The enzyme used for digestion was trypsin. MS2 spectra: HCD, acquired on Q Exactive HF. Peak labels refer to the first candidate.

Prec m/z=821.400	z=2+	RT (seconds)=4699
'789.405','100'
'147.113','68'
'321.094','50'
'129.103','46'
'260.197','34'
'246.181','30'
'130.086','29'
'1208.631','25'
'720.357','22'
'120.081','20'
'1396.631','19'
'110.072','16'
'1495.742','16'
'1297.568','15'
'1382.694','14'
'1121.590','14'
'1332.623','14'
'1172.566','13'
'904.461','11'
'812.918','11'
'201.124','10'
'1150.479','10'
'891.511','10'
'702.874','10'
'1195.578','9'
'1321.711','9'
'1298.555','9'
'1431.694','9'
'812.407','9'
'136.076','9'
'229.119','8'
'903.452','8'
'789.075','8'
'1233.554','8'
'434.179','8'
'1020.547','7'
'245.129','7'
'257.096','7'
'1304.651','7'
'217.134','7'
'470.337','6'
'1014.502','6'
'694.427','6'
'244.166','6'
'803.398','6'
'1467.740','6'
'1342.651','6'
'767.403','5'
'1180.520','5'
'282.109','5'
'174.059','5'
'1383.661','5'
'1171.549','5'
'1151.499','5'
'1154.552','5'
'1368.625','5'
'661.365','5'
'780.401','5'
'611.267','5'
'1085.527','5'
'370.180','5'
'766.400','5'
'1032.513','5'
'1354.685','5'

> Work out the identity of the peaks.
y1 +K = 147.113; y2 +V = 246.181; y8 = 891.511; y9 +E = 1020.547; y10 +T = 1121.590; y11 +S = 1208.631; y12 +L = 1321.711; y12(2+) = 661.365; b1 +[+42.0106]-M = 174.059; b2 +M[+15.9949] = 321.094; b3 +L = 434.179; b10 = 1150.479; b11 +F = 1297.568; b12 +V = 1396.631; y1-18 = 129.103; y1-17 = 130.086; b2-64 = 257.096; b3-64 = 370.180; b11-64 = 1233.554; b12-64 = 1332.623; b13-64 = 1431.694; a12 = 1368.625; precursor-64(2+) = 789.405; precursor-18(2+) = 812.407; imm. F = 120.081

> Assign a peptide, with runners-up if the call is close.
1) [+42.0106]-MM[+15.9949]LSTEGREGFVVK, strong
2) [+42.0106]-M[+15.9949]MLSTEGREGFVVK, very weak
The peaks do not settle the modification site.

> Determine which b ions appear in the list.
b1, b2, b3, b10, b11 and b12.

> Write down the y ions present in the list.
y1, y2, y8, y9, y10, y11 and y12.